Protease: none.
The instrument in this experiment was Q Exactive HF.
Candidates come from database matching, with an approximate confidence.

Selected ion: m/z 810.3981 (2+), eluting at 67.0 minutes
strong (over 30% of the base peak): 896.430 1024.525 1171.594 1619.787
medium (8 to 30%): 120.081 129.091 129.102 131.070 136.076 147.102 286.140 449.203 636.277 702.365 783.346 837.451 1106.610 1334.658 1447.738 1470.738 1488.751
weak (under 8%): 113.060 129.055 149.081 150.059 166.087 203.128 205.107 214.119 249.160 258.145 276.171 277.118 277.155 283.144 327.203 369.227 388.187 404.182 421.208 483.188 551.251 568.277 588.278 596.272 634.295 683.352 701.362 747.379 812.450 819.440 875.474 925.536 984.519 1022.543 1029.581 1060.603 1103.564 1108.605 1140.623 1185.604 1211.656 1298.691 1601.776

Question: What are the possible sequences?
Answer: GDIYFKLFRASGDM, probability 0.99

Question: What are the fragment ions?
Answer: 120.08 -> immonium F; 136.08 -> immonium Y; 150.06 -> y1+; 249.16 -> int IY-CO; 258.15 -> a3+; 276.17 -> int FK; 277.16 -> int IY; 286.14 -> b3+; 421.21 -> a4+; 449.20 -> b4+; 568.28 -> a5+; 596.27 -> b5+; 636.28 -> y6+; 783.35 -> y7+; 819.44 -> b7-H2O+; 837.45 -> b7+; 896.43 -> y8+; 984.52 -> b8+; 1024.53 -> y9+; 1140.62 -> b9+; 1171.59 -> y10+; 1211.66 -> b10+; 1298.69 -> b11+; 1334.66 -> y11+; 1447.74 -> y12+; 1470.74 -> b13+; 1619.79 -> precursor+